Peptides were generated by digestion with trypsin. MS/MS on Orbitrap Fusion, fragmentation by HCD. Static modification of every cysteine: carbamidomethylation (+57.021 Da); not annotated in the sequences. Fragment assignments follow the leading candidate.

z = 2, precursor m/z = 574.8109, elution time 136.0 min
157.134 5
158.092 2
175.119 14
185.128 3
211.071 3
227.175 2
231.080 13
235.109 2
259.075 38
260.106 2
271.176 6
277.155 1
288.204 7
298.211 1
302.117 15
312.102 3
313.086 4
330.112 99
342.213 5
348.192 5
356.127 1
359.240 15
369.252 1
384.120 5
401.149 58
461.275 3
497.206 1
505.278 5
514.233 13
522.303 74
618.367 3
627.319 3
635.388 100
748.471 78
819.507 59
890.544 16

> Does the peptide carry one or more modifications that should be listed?
Yes, the peptide has oxidation on M1 and ammonia loss on Q2.

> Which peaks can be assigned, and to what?
157.134 (internal AL-CO), 158.092 (y1-NH3), 175.119 (y1), 185.128 (internal AL), 227.175 (internal LL), 231.080 (a2), 235.109 (internal YA), 259.075 (b2), 271.176 (y2-NH3), 277.155 (internal LY), 288.204 (y2), 298.211 (internal ALL), 302.117 (a3), 312.102 (b3-H2O), 313.086 (b3-NH3), 330.112 (b3), 342.213 (y3-NH3), 348.192 (internal LYA), 359.240 (y3), 369.252 (internal AALL), 384.120 (b4-NH3), 401.149 (b4), 461.275 (internal ALLY), 497.206 (b5-NH3), 505.278 (y4-NH3), 514.233 (b5), 522.303 (y4), 627.319 (b6), 635.388 (y5), 748.471 (y6), 819.507 (y7), 890.544 (y8)

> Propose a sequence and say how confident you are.
M[+15.9949]Q[-17.0265]AALLYALR
How sure: 0.90

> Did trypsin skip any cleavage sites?
No site was missed.

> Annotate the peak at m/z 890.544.
The peak at m/z 890.544 is the ion y8, which here means the last 8 residues (AALLYALR), charge 1+.